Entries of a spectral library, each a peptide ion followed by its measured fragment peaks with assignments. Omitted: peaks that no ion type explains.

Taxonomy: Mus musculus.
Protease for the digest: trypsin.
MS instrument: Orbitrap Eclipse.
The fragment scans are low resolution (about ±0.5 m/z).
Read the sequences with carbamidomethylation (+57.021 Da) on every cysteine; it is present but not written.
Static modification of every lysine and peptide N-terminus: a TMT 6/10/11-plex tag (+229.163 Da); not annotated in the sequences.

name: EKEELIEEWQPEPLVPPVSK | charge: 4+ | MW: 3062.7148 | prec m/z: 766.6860
|Peak|mass|norm. int.|Ion|
|:---|:---|:---|:---|
|1|330.4|24|y4++|
|2|376.3|5|y1|
|3|378.8|57|y5++|
|4|445.3|3|y2-H2O|
|5|463.3|31|y2|
|6|464.3|6|y2 isotope|
|7|487.7|8|b4++|
|8|544.5|22|b5++|
|9|562.4|13|y3|
|10|563.4|5|y3 isotope|
|11|600.8|16|b6++|
|12|659.4|29|y4|
|13|660.4|9|y4 isotope|
|14|730.2|100|b8++|
|15|756.5|78|y5|
|16|757.6|25|y5 isotope|
|17|823.0|35|b9++|
|18|878.0|4|b10-H2O++|
|19|887.2|66|b10++|
|20|974.5|6|b4|
|21|975.4|3|b4 isotope|
|22|1065.6|4|y8|
|23|1066.7|3|y8 isotope|
|24|1087.6|6|b5|
|25|1200.9|5|b6|
|26|1201.7|4|b6 isotope|
|27|1329.7|8|b7|
|28|1330.8|3|b7 isotope|
Probability correct: 0.99

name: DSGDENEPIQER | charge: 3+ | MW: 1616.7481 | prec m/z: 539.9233
|Peak|mass|norm. int.|Ion|
|:---|:---|:---|:---|
|1|304.2|9|y2|
|2|321.8|21|y5++|
|3|414.3|12|b2-H2O or y3-H2O|
|4|415.3|14|b6-H2O++ or y3-NH3|
|5|432.3|32|y3 or b2|
|6|489.2|29|b3 or b7++|
|7|507.8|9|y8++|
|8|545.4|35|y4|
|9|546.5|9|y4 isotope|
|10|604.3|88|b4|
|11|605.4|11|b4 isotope|
|12|642.3|100|y5|
|13|643.3|33|y5 isotope|
|14|733.4|44|b5|
|15|734.4|10|b5 isotope|
|16|753.4|10|y6-H2O|
|17|771.5|8|y6|
|18|847.3|38|b6|
|19|848.2|14|b6 isotope|
|20|959.4|13|b7-NH3|
|21|976.5|8|b7|
|22|977.4|4|b7 isotope|
Probability correct: 0.99

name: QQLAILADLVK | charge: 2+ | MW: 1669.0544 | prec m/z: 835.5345
|Peak|mass|norm. int.|Ion|
|:---|:---|:---|:---|
|1|330.3|25|a1|
|2|358.2|56|b1|
|3|376.4|75|y1|
|4|458.4|24|a2 or y2-NH3|
|5|475.3|33|y2|
|6|486.3|54|b2|
|7|599.3|61|b3|
|8|670.4|100|b4|
|9|703.4|30|y4|
|10|774.5|52|y5|
|11|783.5|67|b5|
|12|887.5|44|y6|
|13|896.6|34|b6|
|14|967.6|14|b7|
|15|1000.7|34|y7|
|16|1071.6|29|y8|
|17|1082.7|64|b8|
|18|1184.7|36|y9|
|19|1195.6|30|b9|
|20|1312.8|18|y10|
Probability correct: 0.99

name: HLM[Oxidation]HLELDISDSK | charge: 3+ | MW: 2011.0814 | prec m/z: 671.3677
|Peak|mass|norm. int.|Ion|
|:---|:---|:---|:---|
|1|240.6|11|b2++|
|2|367.2|37|b1|
|3|382.7|100|b4++|
|4|463.3|98|y2|
|5|480.3|51|b2|
|6|504.0|43|y7++ or b6++|
|7|617.9|42|b8++|
|8|627.4|91|b3|
|9|760.4|7|y5-H2O|
|10|764.4|40|b4|
|11|765.4|8|b4 isotope|
|12|778.5|39|y5|
|13|779.5|10|y5 isotope|
|14|893.4|43|y6|
|15|894.4|17|y6 isotope|
|16|1006.5|37|b6 or y7|
|17|1135.6|25|y8|
|18|1136.5|7|y8 isotope|
Probability correct: 0.99

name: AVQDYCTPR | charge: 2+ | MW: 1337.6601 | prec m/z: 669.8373
|Peak|mass|norm. int.|Ion|
|:---|:---|:---|:---|
|1|255.2|45|y2-NH3|
|2|272.2|27|y2|
|3|273.2|28|a1|
|4|301.2|50|b1|
|5|356.2|9|y3-NH3|
|6|372.2|10|a2|
|7|373.2|6|y3|
|8|400.3|26|b2|
|9|500.3|4|a3|
|10|528.5|26|b3|
|11|643.4|100|b4|
|12|696.3|79|y5|
|13|778.4|8|a5|
|14|806.4|29|b5|
|15|811.5|10|y6|
|16|938.5|11|a6|
|17|939.5|19|y7|
|18|966.4|19|b6|
|19|1038.5|23|y8|
|20|1039.4|12|y8 isotope|
|21|1049.5|5|b7-H2O|
|22|1067.5|13|b7|
|23|1164.5|11|b8|
Probability correct: 0.99

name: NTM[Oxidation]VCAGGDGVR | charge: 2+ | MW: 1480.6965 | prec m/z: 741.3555
|Peak|mass|norm. int.|Ion|
|:---|:---|:---|:---|
|1|314.1|7|y3-NH3|
|2|331.2|100|y3|
|3|344.2|23|b1|
|4|417.3|17|a2|
|5|427.3|3|b2-H2O|
|6|429.2|10|y4-NH3|
|7|445.3|13|b2|
|8|560.4|6|y6|
|9|592.2|7|b3|
|10|631.3|10|y7|
|11|691.5|7|b4|
|12|791.3|9|y8|
|13|851.4|6|b5|
|14|890.4|11|y9|
|15|1151.5|5|b9|
Probability correct: 0.99